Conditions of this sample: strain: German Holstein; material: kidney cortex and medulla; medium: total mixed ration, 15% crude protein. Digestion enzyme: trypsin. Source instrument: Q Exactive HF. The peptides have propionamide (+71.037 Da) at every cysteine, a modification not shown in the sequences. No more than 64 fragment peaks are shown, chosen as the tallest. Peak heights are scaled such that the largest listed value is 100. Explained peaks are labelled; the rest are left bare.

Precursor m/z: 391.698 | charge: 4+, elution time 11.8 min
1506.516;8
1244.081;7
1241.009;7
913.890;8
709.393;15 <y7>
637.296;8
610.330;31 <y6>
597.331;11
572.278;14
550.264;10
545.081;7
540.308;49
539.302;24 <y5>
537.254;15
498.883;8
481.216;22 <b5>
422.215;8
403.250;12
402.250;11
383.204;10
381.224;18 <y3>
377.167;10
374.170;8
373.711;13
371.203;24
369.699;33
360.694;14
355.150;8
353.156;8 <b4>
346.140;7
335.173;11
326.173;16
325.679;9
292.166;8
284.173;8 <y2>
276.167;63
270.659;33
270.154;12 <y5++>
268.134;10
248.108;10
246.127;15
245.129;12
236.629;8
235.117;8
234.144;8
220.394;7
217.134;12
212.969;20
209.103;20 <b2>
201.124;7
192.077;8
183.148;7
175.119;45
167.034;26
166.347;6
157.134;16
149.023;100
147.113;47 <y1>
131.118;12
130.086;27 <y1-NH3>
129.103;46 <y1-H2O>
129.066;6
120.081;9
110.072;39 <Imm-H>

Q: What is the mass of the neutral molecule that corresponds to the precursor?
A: Evaluating 4 × (m/z − 1.00728) gives 1562.763 Da.

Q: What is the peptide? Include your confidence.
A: AHSGQVTCVAASPHK (prob. 99%)

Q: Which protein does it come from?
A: Methylosome protein WDR77 (WDR77, Q5E9I7), residues 165 to 179.

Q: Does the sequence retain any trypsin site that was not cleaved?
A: None were missed.